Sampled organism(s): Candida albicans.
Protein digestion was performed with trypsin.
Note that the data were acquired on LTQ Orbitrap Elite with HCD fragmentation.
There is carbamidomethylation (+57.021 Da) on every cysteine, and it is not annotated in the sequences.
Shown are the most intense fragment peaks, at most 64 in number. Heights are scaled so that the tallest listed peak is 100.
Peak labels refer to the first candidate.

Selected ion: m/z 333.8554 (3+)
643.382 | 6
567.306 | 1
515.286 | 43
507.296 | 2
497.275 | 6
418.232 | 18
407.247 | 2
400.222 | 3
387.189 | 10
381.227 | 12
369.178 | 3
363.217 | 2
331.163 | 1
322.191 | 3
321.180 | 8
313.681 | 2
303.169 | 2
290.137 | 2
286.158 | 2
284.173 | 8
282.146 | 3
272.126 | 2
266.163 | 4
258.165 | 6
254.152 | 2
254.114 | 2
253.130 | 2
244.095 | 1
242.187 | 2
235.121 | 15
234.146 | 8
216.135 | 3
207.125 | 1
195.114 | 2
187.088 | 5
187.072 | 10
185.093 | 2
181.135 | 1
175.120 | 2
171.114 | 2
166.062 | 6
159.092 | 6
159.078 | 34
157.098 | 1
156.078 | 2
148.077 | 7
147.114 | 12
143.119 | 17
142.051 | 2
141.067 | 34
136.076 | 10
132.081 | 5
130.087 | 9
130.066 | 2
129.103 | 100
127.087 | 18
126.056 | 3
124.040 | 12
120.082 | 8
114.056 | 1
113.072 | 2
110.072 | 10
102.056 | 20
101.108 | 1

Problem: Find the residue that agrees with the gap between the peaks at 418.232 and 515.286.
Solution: A residue mass of 97.053, that of proline (P), matches the observed gap of 97.054.

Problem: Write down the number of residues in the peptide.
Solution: The peptide has 10 residues.

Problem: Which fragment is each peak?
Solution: 101.108 immonium K, 102.056 immonium E, 129.103 y1-18, 130.087 y1-17, 147.114 y1, 159.078 a2, 187.072 b2, 216.135 y2-18, 234.146 y2, 244.095 b3, 254.114 int(PSS-18), 272.126 int(PSS), 282.146 int(PPS), 303.169 y3-18, 313.681 y6-17(2+), 321.180 y3, 322.191 y6(2+), 369.178 int(PPSS), 400.222 y4-18, 407.247 y8(2+), 418.232 y4, 497.275 y5-18, 515.286 y5, 643.382 y6

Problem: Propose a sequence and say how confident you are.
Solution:
  GEGLKPPSSK	very strong

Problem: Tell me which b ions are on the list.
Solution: b2 and b3.

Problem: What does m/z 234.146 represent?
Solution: mz=234.146; ion=y2; description=the last 2 residues (SK), charge 1+